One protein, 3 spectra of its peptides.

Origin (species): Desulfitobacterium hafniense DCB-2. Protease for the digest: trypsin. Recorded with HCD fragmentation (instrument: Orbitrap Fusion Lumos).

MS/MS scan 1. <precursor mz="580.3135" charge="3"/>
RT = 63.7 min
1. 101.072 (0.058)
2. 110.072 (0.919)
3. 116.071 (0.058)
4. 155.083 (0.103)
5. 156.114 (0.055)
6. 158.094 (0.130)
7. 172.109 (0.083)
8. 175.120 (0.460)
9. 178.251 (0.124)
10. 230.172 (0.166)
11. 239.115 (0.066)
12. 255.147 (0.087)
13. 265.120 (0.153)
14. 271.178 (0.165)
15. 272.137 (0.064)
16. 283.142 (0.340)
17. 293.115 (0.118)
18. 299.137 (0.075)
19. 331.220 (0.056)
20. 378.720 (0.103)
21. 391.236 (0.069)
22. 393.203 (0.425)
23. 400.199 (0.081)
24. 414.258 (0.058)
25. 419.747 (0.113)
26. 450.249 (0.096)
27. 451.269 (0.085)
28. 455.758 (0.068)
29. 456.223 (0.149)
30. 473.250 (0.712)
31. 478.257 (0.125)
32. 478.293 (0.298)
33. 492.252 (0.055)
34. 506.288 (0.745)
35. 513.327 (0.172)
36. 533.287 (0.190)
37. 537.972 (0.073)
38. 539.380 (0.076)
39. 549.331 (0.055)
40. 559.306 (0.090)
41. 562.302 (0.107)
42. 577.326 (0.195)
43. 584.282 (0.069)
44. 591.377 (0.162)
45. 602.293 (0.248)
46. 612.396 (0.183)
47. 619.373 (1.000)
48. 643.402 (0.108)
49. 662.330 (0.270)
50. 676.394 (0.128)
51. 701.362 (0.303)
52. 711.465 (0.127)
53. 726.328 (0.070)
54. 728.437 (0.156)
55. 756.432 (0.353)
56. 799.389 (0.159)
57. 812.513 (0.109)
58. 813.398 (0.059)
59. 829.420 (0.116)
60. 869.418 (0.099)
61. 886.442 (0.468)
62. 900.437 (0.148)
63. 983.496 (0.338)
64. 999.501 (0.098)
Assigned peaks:
y(1) 175.120
y(4) 473.250
y(5) 602.293
y(6) 701.362
y(7) 829.420
y(8) 886.442
y(9) 983.496
y(9)^2+ 492.252
b(1) 393.203
b(2) 506.288
b(3) 619.373
b(4) 756.432
b(4)^2+ 378.720
b(6)^2+ 455.758
y(1)-NH3 158.094
y(2)-NH3 272.137
y(4)-NH3 456.223
y(5)-H2O 584.282
y(8)-NH3 869.418
a(2) 478.293
a(3) 591.377
a(4) 728.437
internal PG 155.083
internal PGQ 283.142
internal PSN 299.137
immonium Q 101.072
immonium H 110.072
intact tag 230.172
Best match: (+229.16)-M(+31.99)IIHPGQVEPSNR
Estimated confidence: 90%
Not ruled out: none

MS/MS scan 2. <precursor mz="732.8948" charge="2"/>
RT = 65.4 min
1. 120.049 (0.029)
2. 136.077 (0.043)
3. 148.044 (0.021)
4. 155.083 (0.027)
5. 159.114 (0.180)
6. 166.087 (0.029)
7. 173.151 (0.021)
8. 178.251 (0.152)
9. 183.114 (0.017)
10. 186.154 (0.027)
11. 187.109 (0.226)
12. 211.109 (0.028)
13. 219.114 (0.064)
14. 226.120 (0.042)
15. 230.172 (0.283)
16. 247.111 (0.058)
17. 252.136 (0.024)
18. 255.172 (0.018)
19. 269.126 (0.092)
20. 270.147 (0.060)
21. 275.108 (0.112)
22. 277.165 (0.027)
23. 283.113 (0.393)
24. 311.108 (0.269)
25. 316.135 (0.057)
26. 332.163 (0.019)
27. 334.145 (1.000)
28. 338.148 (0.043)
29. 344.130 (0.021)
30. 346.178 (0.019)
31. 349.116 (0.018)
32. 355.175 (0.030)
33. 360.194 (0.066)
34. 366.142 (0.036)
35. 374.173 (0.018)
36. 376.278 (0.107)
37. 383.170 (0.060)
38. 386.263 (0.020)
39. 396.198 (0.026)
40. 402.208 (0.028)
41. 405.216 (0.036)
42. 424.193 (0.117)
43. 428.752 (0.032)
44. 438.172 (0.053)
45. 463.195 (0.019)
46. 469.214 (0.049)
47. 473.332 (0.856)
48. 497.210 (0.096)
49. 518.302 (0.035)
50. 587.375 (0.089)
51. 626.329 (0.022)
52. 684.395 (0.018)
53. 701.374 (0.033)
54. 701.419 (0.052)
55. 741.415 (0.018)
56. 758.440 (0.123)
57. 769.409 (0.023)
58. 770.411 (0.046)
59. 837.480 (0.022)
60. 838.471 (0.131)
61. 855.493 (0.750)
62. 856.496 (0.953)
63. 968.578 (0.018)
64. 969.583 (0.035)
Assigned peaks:
y(1) 376.278
y(2) 473.332
y(3) 587.375
y(4) 701.419
y(5) 758.440
y(6) 855.493
y(7) 968.578
b(2) 187.109
b(3) 334.145
b(4) 497.210
y(4)-NH3 684.395
y(5)-NH3 741.415
y(6)-NH3 838.471
b(3)-CH4SO 270.147
b(3)-H2O 316.135
a(2) 159.114
a(4) 469.214
internal PG 155.083
internal VM(+15.99) 247.111
internal PGN 269.126
internal M(+15.99)Y-CO 283.113
internal M(+15.99)Y 311.108
internal PGNN 383.170
internal M(+15.99)YI 424.193
immonium Y 136.077
intact tag 230.172
Best match: SVM(+15.99)YIPGNNPK(+229.16)
Estimated confidence: 99%
Not ruled out: none

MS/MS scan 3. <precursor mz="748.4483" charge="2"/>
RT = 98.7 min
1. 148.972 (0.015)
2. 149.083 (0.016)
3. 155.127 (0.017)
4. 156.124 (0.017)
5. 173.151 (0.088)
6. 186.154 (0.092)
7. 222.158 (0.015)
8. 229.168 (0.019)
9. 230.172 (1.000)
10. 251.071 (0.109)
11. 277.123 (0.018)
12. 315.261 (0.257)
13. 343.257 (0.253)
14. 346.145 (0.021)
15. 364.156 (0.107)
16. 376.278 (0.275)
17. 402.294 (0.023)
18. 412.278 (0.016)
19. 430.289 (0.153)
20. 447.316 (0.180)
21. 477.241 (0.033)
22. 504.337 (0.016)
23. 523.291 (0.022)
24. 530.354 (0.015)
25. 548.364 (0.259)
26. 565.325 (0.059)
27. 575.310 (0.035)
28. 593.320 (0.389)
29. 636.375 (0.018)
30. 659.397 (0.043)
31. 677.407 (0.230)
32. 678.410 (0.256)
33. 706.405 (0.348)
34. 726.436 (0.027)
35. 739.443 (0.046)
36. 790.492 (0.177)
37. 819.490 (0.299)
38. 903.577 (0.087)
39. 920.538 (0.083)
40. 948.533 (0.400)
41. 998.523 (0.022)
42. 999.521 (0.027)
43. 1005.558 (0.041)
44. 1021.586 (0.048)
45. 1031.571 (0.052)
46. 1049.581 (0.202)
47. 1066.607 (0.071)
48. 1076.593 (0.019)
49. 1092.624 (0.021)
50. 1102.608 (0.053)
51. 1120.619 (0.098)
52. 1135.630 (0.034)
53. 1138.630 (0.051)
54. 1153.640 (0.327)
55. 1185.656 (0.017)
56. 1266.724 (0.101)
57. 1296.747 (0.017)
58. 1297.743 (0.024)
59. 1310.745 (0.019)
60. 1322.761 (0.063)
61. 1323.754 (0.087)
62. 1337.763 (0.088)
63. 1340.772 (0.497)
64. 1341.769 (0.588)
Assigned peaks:
y(1) 376.278
y(2) 447.316
y(3) 548.364
y(4) 677.407
y(5) 790.492
y(6) 903.577
y(7) 1066.607
y(8) 1153.640
b(1) 343.257
b(2) 430.289
b(3) 593.320
b(4) 706.405
b(5) 819.490
b(6) 948.533
b(7) 1049.581
b(8) 1120.619
y(3)-H2O 530.354
y(4)-H2O 659.397
y(8)-H2O 1135.630
b(2)-H2O 412.278
b(3)-H2O 575.310
b(7)-H2O 1031.571
b(8)-H2O 1102.608
a(1) 315.261
a(2) 402.294
a(3) 565.325
a(4) 678.410
a(6) 920.538
a(7) 1021.586
a(8) 1092.624
p-H2O^2+ 739.443
internal SM(+31.99) 251.071
internal M(+31.99)L 277.123
internal SM(+31.99)L-H2O 346.145
internal SM(+31.99)L 364.156
internal SM(+31.99)LL 477.241
intact tag 230.172
Best match: (+229.16)-ISM(+31.99)LLETAK(+229.16)
Estimated confidence: 90%
Not ruled out: none

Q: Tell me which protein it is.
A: Citryl-CoA lyase (Dhaf_3086, B8G048).

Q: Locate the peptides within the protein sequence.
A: SVMYIPGNNPK (6-16), ISMLLETAK (124-132), MIIHPGQVEPSNR (220-232).

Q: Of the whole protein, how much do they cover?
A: Coverage: 33 of 295 residues, 11%.